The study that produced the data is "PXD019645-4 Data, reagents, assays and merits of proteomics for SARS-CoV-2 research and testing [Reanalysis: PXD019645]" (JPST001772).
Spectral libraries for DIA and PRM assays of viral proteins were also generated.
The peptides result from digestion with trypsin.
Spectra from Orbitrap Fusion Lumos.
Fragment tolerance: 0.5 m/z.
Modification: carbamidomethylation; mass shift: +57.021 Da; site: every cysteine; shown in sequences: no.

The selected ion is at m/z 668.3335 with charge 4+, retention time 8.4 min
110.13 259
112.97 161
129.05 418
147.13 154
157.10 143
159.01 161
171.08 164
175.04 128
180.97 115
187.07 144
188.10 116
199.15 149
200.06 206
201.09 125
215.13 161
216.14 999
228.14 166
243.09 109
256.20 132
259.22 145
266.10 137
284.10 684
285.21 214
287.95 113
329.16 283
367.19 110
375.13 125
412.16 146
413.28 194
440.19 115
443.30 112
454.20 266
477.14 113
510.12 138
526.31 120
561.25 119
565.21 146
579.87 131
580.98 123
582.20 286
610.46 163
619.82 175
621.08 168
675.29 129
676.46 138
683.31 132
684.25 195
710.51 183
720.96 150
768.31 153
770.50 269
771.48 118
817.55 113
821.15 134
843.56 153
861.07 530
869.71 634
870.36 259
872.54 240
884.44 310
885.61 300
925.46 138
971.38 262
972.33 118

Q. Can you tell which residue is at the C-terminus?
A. Lysine (K)

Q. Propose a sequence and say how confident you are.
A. TNLTSSAEEPWKNQLSNSTQGLHK [firm]

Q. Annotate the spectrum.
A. 216.14 is b2 | 284.10 is y2 | 869.71 is y15^2 | 129.05 is y1-H2O | 884.44 is y8 | 582.20 is y5 | 329.16 is b3 | 770.50 is y7 | 454.20 is y4 | 971.38 is y9 | 110.13 is immonium H | 159.01 is immonium W | 147.13 is y1 | 199.15 is y3^2 or b2-NH3 | 412.16 is b4-H2O | 266.10 is y2-H2O | 821.15 is y14^2 | 683.31 is y6 | 675.29 is b7 | 771.48 is y7 isotope | 972.33 is y9 isotope

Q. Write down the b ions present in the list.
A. b2, b3 and b7.

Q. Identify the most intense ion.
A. The peak at m/z 216.14 is b2: the first 2 residues (TN), charge 1+.